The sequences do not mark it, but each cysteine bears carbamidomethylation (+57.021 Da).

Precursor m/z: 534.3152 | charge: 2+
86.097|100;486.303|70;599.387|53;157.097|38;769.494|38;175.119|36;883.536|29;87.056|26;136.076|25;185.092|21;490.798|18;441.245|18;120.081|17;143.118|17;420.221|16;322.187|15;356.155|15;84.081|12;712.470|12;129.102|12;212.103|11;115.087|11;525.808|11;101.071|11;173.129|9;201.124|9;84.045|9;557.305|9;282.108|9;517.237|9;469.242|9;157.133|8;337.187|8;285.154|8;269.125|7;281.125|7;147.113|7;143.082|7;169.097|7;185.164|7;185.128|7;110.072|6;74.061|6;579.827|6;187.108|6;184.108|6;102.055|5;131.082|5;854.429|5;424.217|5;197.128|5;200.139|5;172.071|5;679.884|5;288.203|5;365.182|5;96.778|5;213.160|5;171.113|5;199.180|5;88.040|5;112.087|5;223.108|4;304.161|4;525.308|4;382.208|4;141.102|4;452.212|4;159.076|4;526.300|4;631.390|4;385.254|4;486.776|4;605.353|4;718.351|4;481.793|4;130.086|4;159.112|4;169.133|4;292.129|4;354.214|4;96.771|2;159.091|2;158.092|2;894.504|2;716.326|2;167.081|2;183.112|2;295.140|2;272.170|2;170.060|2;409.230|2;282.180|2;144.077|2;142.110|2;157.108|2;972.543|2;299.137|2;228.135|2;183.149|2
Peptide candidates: {"SPNGIIPTLR": "99%"}
Modified residues: none; Elemental formula: C47H82N14O14; Mass error: +2.2 ppm; Cleavages seen: 8 of 9; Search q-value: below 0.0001; Measured neutral mass: 1066.616 Da; Residues whose order the peaks leave open: P7-T8
Peaks accounted for:
  175.119 y1
  288.203 y2
  486.303 y4
  599.387 y5
  712.470 y6
  769.494 y7
  385.254 y7++
  883.536 y8
  490.798 y9++
  185.092 b2
  299.137 b3
  356.155 b4
  469.242 b5
  157.108 y1-H2O
  158.092 y1-NH3
  481.793 y9-H2O++
  167.081 b2-H2O
  281.125 b3-H2O
  282.108 b3-NH3
  452.212 b5-NH3
  157.097 a2
  441.245 a5
  525.308 prec-H2O++
  143.118 internal GI-CO
  144.077 internal NG-CO
  171.113 internal GI
  172.071 internal NG
  184.108 internal PN-CO
  212.103 internal PN
  269.125 internal PNG
  285.154 internal NGI
  382.208 internal PNGI
  74.061 Imm-T
  86.097 Imm-L/I
  87.056 Imm-N
  112.087 Imm-R-NH3

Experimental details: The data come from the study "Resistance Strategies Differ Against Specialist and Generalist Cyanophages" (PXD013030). Conditions of this sample: organism: Synechococcus; treatment: cyanophage infection. Digestion: trypsin. Precursors were fragmented using HCD; instrument: Q Exactive.